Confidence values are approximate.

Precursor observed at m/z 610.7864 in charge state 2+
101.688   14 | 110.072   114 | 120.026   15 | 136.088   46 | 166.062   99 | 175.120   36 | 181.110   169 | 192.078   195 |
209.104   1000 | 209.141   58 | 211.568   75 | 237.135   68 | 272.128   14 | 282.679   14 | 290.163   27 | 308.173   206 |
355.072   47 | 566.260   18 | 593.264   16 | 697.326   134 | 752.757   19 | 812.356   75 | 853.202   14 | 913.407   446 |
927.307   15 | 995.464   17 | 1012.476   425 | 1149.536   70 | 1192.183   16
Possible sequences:
1. AHVTDYSNASR	confident, 99%
Molecular formula: C50H77N17O19 | Calculated mass: 1219.5582 Da | Error: +0.1 ppm | Share of listed intensity explained: 82% | Source protein: Glycerol kinase (glpK, P18157) | Precursor neutral mass: 1219.558 Da | Residues whose order the peaks leave open: Y6-S10
Fragment matches: 110.072 [Imm-H] | 175.120 [y1] | 181.110 [a2] | 209.104 [b2] | 209.141 [HV-CO internal] | 237.135 [HV internal] | 290.163 [b3-H2O] | 308.173 [b3] | 566.260 [y10-H2O^2+] | 697.326 [y6] | 812.356 [y7] | 913.407 [y8] | 1012.476 [y9] | 1149.536 [y10]

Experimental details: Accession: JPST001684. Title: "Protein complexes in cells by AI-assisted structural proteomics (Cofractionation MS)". The biological source of the sample is Bacillus subtilis subsp. subtilis str. 168. Experimental condition: strain: 168. Proteins were proteolysed with trypsin. The experiment used Q Exactive as its mass spectrometer.